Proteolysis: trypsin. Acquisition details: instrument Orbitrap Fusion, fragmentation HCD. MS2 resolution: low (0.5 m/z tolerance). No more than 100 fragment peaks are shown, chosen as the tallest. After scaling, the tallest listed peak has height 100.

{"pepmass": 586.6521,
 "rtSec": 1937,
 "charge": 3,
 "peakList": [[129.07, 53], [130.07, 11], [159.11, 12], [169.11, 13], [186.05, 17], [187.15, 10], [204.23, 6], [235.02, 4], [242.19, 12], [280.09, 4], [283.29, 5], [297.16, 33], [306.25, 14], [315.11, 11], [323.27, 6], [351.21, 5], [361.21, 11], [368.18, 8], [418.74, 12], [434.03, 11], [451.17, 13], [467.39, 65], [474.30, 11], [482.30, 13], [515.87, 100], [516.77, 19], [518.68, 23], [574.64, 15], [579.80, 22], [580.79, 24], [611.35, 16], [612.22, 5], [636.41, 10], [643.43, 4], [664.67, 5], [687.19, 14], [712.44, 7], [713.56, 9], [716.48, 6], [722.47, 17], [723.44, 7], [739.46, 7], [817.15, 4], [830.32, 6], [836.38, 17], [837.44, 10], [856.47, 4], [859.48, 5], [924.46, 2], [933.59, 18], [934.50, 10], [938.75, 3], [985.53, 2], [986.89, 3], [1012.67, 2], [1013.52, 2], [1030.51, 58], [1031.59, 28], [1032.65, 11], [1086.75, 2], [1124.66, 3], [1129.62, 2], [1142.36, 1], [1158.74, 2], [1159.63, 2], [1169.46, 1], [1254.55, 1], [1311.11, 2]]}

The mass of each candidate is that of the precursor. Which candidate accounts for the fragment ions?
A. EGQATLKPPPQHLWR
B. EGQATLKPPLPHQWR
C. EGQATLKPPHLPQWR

A, EGQATLKPPPQHLWR.

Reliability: 0.99
Fragment assignments: 361.21 y2, 474.30 y3, 611.35 y4, 306.25 y4++, 739.46 y5, 836.38 y6, 418.74 y6++, 933.59 y7, 467.39 y7++, 1030.51 y8, 515.87 y8++, 1158.74 y9, 579.80 y9++, 636.41 y10++, 687.19 y11++, 722.47 y12++, 482.30 y12+++, 315.11 b3, 574.64 b11++, 713.56 y12-H2O++, 169.11 b2-H2O, 297.16 b3-H2O, 368.18 b4-H2O, 580.79 p-H2O+++, 159.11 W immonium, 612.22 y4 13C, 837.44 y6 13C, 934.50 y7 13C, 1031.59 y8 13C